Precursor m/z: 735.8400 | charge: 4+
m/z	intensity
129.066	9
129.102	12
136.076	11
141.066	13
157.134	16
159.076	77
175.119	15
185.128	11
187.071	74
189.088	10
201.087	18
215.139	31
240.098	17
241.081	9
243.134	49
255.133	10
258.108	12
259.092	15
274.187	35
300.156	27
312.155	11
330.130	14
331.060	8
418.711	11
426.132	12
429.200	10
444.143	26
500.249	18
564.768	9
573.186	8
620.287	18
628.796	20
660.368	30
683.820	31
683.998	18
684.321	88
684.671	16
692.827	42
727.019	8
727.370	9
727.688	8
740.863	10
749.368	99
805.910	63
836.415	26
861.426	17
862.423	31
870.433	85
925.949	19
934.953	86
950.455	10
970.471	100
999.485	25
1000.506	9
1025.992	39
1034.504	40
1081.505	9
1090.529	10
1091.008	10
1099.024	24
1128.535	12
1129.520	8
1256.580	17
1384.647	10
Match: [+42.0106]-DALEC[+57.0215]LEQAEEIIQQEHSDKEEVR [90%]
Modified residues: acetylation on the N-terminus and carbamidomethylation on C5
Precursor error: -4.9 ppm
Bonds covered: 15 of 23
Protein match: Interferon-induced protein with tetratricopeptide repeats 5 (IFIT5, Q13325)
Neutral mass: 2939.331 Da
Marked peaks: y1 +R at 175.119; y2 +V at 274.187; y5 +KEE at 660.368; y7 +SD at 862.423; y8 +H at 999.485; y8(2+) at 500.249; y9 +E at 1128.535; y9(2+) at 564.768; y10 +Q at 1256.580; y10(2+) at 628.796; y11 +Q at 1384.647; y11(2+) at 692.827; y12(2+) +I at 749.368; y13(2+) +I at 805.910; y14(2+) +E at 870.433; y15(2+) +E at 934.953; y16(2+) +A at 970.471; y17(2+) +Q at 1034.504; y18(2+) +E at 1099.024; y10-NH3(2+) at 620.287; y11-H2O(2+) at 683.820; y14-H2O(2+) at 861.426; y15-H2O(2+) at 925.949; y17-NH3(2+) at 1025.992; a2 at 201.087; internal AL-CO at 157.134; internal AL at 185.128; internal LE-CO at 215.139; internal EQ-H2O at 240.098; internal EE-H2O at 241.081; internal LE at 243.134; internal EQ at 258.108; internal EE at 259.092; internal AEE at 330.130

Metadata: Taxon: Homo sapiens. Proteolysis was carried out with trypsin. MS2 fragmentation method: HCD.